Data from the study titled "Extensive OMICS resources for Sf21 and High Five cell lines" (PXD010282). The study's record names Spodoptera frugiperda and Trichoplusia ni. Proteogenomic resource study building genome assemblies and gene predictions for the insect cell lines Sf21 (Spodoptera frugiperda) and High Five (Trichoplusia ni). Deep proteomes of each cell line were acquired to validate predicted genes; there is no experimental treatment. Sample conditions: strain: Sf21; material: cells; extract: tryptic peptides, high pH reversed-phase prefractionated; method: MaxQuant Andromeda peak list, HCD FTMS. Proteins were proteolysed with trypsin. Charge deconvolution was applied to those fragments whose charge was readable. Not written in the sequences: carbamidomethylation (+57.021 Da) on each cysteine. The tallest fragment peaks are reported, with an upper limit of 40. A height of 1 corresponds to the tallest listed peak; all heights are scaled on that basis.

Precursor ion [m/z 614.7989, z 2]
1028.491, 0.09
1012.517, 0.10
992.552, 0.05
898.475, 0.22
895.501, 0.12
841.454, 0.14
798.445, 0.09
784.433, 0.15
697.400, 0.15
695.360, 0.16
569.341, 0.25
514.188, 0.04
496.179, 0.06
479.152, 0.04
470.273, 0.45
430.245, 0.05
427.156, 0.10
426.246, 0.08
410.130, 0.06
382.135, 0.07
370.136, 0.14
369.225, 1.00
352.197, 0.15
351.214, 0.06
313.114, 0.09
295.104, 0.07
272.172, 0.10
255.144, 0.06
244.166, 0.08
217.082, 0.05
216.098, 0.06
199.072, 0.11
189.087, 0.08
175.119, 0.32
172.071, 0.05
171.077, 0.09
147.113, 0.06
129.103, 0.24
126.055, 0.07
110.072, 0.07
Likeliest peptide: ESNGGSQVTPPR (0.99)
Formula: C49H81N17O20
Mass error: -0.9 ppm
Explained intensity: 71%
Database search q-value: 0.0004
Neutral mass: 1227.583 Da
Fragment assignments: int NG = 172.071; y1 = 175.119; a2 = 189.087; b2-H2O = 199.072; int SQ = 216.098; b2 = 217.082; y2-NH3 = 255.144; y2 = 272.172; b3-H2O = 313.114; y3-H2O = 351.214; y3-NH3 = 352.197; y3 = 369.225; b4-H2O = 370.136; b5-H2O = 427.156; y4 = 470.273; b6-H2O = 514.188; y5 = 569.341; y6 = 697.400; y7 = 784.433; y8 = 841.454; y9 = 898.475; y10 = 1012.517